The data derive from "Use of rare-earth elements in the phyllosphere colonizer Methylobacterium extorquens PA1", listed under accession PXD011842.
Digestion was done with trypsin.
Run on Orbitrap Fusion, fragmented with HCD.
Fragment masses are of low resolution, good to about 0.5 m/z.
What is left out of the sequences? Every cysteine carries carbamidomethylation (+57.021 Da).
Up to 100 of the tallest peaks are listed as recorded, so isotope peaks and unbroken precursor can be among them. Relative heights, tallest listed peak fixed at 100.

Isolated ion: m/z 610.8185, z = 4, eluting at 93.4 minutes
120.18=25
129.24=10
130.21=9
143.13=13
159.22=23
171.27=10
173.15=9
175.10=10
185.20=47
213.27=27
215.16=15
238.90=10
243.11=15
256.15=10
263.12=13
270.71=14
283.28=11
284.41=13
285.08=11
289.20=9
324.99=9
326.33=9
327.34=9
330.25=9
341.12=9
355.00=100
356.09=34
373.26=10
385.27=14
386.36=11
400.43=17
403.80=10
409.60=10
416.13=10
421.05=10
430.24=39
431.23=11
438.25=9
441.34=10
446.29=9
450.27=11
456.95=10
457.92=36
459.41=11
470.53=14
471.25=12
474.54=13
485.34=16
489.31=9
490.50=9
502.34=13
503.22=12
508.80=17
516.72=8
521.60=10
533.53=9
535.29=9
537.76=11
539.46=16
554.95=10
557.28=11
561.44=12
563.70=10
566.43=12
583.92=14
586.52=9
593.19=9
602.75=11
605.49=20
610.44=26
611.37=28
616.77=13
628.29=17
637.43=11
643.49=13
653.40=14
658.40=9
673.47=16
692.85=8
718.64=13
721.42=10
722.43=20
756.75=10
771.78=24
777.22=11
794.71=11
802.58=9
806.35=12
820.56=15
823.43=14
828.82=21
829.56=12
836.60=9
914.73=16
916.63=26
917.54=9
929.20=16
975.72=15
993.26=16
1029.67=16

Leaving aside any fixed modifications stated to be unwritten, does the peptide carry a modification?
No modifications to list.

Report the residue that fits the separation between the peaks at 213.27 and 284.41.
The spacing comes out at 71.14. That corresponds to alanine (A), residue mass 71.04.

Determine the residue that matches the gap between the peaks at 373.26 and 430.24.
The gap comes to 56.98. The residue that fits is glycine (G), residue mass 57.02.

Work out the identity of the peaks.
120.18  imm F
175.10  y1
185.20  a2
213.27  b2
284.41  b3
373.26  y3
430.24  y4
431.23  y4 isotope
566.43  b7-H2O
771.78  y14++
916.63  y9
917.54  y9 isotope
929.20  y17++
993.26  y19++
1029.67  y10

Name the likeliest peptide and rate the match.
- VLAATGASLDDFLHLVDSGQGPTR (confidence 99%)

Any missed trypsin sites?
It has none.

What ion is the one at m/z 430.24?
m/z 430.24 corresponds to y4, i.e. the last 4 residues (GPTR), charge 1+.

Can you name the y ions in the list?
y1, y3, y4, y9, y10, y14, y17 and y19.